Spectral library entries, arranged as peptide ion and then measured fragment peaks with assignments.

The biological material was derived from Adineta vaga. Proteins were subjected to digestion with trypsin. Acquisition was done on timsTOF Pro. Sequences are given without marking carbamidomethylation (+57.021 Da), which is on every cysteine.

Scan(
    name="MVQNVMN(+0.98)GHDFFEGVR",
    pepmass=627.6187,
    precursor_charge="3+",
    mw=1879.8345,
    ions=[(289.127, 0.111), (324.169, 0.118), (325.151, 0.247), (331.211, 0.250, "y3"), (342.179, 0.290, "internal-VQN"), (359.174, 0.151, "b3"), (361.219, 0.157), (370.174, 0.110), (397.218, 0.102), (398.207, 0.108), (425.148, 0.253), (437.252, 0.104), (464.245, 0.113), (503.743, 0.191, "y8 2+"), (515.777, 0.108), (532.253, 0.132, "y9 2+"), (532.756, 0.337), (539.573, 0.173), (540.236, 0.115), (543.750, 0.132), (544.913, 0.220), (545.246, 0.298), (555.247, 0.102), (556.186, 0.152), (572.265, 0.203), (572.283, 0.108, "b5"), (578.935, 0.116), (587.787, 0.130), (589.766, 1.000, "y10 2+"), (607.321, 0.172, "y5"), (619.051, 0.119), (619.352, 0.203), (621.945, 0.177, "prec-NH3 3+"), (629.288, 0.115), (655.284, 0.935, "y11 2+"), (674.822, 0.108), (697.707, 0.116), (700.372, 0.107), (704.825, 0.323, "y12 2+"), (705.324, 0.396, "y12 2+ iso1"), (752.370, 0.146), (753.335, 0.108, "y13-NH3 2+"), (753.353, 0.132), (754.388, 0.633, "y6"), (761.845, 0.130, "y13 2+"), (762.343, 0.619), (765.298, 0.119), (767.330, 0.114), (809.348, 0.204), (816.870, 0.292, "y14-H2O 2+"), (817.357, 0.659, "y14-NH3 2+"), (825.872, 0.280, "y14 2+"), (826.375, 0.622), (831.356, 0.105), (858.381, 0.112), (869.411, 0.510, "y7"), (875.900, 0.158), (1006.470, 0.175, "y8"), (1008.474, 0.103), (1063.497, 0.110, "y9"), (1178.522, 0.391, "y10"), (1309.560, 0.326, "y11"), (1310.566, 0.344, "y11 iso1"), (1320.542, 0.111)]
)
Assignment confidence: 99%

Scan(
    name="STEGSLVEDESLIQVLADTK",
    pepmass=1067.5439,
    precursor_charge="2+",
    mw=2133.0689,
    ions=[(363.185, 0.168, "y3"), (377.182, 0.143), (404.169, 0.111), (416.182, 0.166), (426.163, 0.168), (434.227, 0.280, "y4"), (435.223, 0.189), (504.210, 0.191), (528.245, 0.133), (528.282, 0.148), (529.271, 0.132), (539.242, 0.197), (547.310, 0.824, "y5"), (557.260, 0.479, "b6-H2O"), (572.336, 0.147), (573.269, 0.330), (575.266, 0.644, "b6"), (628.335, 0.124), (646.372, 0.312, "y6"), (647.383, 0.248), (656.329, 0.489, "b7-H2O"), (660.307, 0.110), (674.339, 0.549, "b7"), (714.357, 0.232), (719.326, 0.132), (730.323, 0.186), (736.332, 0.425), (756.427, 0.114, "y7-H2O"), (774.433, 0.536, "y7"), (803.379, 0.218, "b8"), (807.364, 0.368), (855.924, 0.123), (856.438, 0.157), (864.944, 0.285), (865.389, 0.115), (887.520, 0.354, "y8"), (889.507, 0.122), (901.392, 0.194), (908.470, 0.175), (918.405, 0.119, "b9"), (919.413, 0.157), (920.463, 0.260), (921.452, 0.159), (958.516, 0.508), (973.501, 0.184, "y18 2+"), (1003.427, 0.109), (1048.500, 0.169), (1058.530, 0.489, "prec-H2O 2+"), (1060.523, 0.120), (1060.946, 0.176), (1061.477, 0.122), (1069.459, 0.241), (1069.605, 0.150, "y10-H2O"), (1069.969, 1.000), (1070.457, 0.552), (1087.638, 0.196, "y10"), (1088.571, 0.156), (1134.485, 0.154, "b11"), (1177.563, 0.176), (1215.630, 0.142), (1217.629, 0.130), (1332.699, 0.217), (1460.743, 0.358, "y13"), (1563.822, 0.110)]
)
Assignment confidence: 99%